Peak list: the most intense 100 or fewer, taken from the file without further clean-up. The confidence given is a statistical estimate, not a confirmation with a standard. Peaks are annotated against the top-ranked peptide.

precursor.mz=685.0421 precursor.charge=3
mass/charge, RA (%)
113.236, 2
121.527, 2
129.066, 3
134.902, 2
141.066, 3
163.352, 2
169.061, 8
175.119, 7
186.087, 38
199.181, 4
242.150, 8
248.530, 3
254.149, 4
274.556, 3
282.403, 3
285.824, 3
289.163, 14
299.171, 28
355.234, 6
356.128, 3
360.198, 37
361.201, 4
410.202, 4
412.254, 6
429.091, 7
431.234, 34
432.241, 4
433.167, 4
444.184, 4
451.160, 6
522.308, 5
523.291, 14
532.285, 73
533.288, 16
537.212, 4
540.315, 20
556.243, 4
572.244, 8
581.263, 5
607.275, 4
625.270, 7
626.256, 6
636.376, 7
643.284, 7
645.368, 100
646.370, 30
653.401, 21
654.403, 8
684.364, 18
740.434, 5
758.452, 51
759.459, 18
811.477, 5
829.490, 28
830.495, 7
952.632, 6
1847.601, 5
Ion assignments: 175.119 -> y1, 289.163 -> y2, 360.198 -> y3, 431.234 -> y4, 532.285 -> y5, 645.368 -> y6, 758.452 -> y7, 829.490 -> y8, 186.087 -> b2, 299.171 -> b3, 540.315 -> b5, 653.401 -> b6, 740.434 -> b7, 811.477 -> b8, 169.061 -> b2-NH3, 410.202 -> b4-NH3, 522.308 -> b5-H2O, 523.291 -> b5-NH3, 636.376 -> b6-NH3, 129.066 -> int AG, 242.150 -> int QI, 355.234 -> int IQL, 361.201 -> y3 iso1, 432.241 -> y4 iso1, 533.288 -> y5 iso1, 646.370 -> y6 iso1, 654.403 -> b6 iso1, 759.459 -> y7 iso1, 830.495 -> y8 iso1
Assignment: GQIQLISAGNNQAILTAANR
Conf.: 99%
Mods: none | Chemical formula: C86H149N29O29 | Theoretical neutral mass: 2052.1076 Da | Error: -1.5 ppm | Intensity explained: 82% | Bond coverage: 14 of 19 | Taxon: Homo sapiens | Order not fixed by the main ion series: G1-Q2, Q4-L5, G9-Q12

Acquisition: organism=Homo sapiens. MS/MS fragmentation: HCD.